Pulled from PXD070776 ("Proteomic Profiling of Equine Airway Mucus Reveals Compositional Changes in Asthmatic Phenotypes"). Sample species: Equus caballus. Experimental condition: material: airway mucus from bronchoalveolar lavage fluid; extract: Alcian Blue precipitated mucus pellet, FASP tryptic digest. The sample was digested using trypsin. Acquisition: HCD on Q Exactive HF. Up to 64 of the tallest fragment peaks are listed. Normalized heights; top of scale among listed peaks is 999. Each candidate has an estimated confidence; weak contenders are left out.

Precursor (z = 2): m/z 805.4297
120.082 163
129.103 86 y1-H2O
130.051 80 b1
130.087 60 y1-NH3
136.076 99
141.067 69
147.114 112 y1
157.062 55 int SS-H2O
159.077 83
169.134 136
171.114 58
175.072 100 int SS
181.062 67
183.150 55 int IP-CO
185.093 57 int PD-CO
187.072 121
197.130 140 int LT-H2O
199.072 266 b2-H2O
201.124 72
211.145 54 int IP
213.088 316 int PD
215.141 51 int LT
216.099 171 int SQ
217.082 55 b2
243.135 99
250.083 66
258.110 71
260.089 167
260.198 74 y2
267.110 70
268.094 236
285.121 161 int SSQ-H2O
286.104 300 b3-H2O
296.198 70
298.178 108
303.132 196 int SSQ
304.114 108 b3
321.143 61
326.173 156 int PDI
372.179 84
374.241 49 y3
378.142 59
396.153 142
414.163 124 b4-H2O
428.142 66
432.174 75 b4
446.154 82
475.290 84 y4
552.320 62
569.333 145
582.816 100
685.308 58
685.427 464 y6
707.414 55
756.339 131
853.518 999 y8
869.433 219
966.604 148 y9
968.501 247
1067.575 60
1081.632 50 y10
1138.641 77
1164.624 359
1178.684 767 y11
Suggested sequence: (ac)-SSSQPDIPAPLTNLK (secure)
Formula: C70H116N18O25
Theoretical neutral mass: 1608.8359 Da
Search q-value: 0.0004
From protein: aldehyde dehydrogenase (NAD(+)) (ALDH1A1, A0A3Q2HFL4)
Precursor neutral mass: 1608.845 Da